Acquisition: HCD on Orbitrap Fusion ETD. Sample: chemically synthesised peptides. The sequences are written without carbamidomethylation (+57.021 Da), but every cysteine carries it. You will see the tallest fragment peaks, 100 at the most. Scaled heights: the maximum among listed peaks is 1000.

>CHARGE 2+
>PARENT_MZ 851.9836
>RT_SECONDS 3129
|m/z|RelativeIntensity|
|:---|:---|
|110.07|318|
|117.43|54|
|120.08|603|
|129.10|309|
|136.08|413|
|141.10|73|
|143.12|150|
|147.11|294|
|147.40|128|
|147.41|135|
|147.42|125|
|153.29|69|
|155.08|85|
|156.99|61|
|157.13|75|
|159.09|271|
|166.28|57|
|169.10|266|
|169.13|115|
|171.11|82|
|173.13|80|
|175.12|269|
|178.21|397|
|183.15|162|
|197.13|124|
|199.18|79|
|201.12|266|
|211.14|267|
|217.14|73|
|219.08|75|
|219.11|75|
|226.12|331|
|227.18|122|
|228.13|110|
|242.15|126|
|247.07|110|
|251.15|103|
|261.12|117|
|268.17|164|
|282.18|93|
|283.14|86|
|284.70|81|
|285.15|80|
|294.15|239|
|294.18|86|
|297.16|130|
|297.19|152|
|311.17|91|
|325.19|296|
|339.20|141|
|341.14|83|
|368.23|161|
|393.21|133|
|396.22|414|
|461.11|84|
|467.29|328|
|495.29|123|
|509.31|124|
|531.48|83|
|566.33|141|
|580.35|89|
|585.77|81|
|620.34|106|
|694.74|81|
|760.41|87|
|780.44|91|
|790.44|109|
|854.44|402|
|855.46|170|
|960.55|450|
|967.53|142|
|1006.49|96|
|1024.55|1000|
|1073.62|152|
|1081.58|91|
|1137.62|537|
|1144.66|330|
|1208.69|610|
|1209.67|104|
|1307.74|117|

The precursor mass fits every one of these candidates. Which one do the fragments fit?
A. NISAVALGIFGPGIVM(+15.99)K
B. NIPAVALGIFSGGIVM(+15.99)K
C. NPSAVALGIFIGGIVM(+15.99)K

Best fit: B
Matched b and y ions by option: 4 for A, 15 for B and 4 for C.

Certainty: 99%
Marked peaks:
m/z 147.11: y1
m/z 294.15: y2
m/z 393.21: y3
m/z 620.34: y6
m/z 854.44: y8
m/z 967.53: y9
m/z 1024.55: y10
m/z 1137.62: y11
m/z 1208.69: y12
m/z 1307.74: y13
m/z 228.13: b2
m/z 325.19: b3
m/z 396.22: b4
m/z 495.29: b5
m/z 566.33: b6
m/z 129.10: y1-H2O
m/z 790.44: y8-CH4SO
m/z 960.55: y10-CH4SO
m/z 1144.66: y12-CH4SO
m/z 297.19: a3
m/z 368.23: a4
m/z 467.29: a5
m/z 242.15: AVA internal
m/z 268.17: PAV internal
m/z 282.18: IPA internal
m/z 339.20: PAVA internal
m/z 509.31: PAVALG internal
m/z 120.08: immonium F